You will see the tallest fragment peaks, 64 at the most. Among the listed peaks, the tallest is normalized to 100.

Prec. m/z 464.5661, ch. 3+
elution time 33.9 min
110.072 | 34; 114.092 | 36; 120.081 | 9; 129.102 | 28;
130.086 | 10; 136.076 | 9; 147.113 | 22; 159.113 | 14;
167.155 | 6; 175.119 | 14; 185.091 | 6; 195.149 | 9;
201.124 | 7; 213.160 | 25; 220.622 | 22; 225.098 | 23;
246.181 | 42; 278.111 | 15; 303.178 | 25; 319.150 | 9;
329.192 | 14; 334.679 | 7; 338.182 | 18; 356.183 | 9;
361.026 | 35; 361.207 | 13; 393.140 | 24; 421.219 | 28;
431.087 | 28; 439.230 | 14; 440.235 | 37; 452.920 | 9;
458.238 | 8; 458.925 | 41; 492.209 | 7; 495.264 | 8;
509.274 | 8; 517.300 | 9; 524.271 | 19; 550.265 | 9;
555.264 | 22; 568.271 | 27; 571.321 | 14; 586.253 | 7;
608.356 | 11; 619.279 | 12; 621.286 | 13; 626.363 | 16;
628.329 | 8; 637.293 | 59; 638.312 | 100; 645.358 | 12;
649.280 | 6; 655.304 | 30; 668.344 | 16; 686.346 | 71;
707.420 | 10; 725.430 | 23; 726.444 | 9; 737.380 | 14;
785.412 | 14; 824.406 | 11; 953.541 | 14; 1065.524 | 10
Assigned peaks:
| m/z | ion |
|---|---|
| 147.113 | y1 +K |
| 246.181 | y2 +V |
| 361.207 | y3 +D |
| 524.271 | y4 +Y |
| 638.312 | y5 +N |
| 737.380 | y6 +V |
| 824.406 | y7 +S |
| 225.098 | b2 +HS |
| 338.182 | b3 +I |
| 439.230 | b4 +T |
| 568.271 | b5 +E |
| 655.304 | b6 +S |
| 129.102 | y1-H2O |
| 130.086 | y1-NH3 |
| 621.286 | y5-NH3 |
| 421.219 | b4-H2O |
| 550.265 | b5-H2O |
| 637.293 | b6-H2O |
| 319.150 | b6-H2O²⁺ |
| 201.124 | int(SI) |
| 278.111 | int(NY) |
| 393.140 | int(NYD) |
| 492.209 | int(VNYD) |
| 110.072 | imm H |
| 136.076 | imm Y |
Proposed peptides:
- HSITESVNYDVK (confidence 0.99)
PTMs: none | Theoretical neutral mass: 1390.6729 Da | Error: +2.6 ppm | Intensity explained: 47% | Protein: Nuclear pore complex protein Nup133 (NUP133, Q8WUM0) | Location: 71-82 | Residues whose order the peaks leave open: H1-S2

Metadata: The sample under study is from Homo sapiens. Fragmentation used: HCD.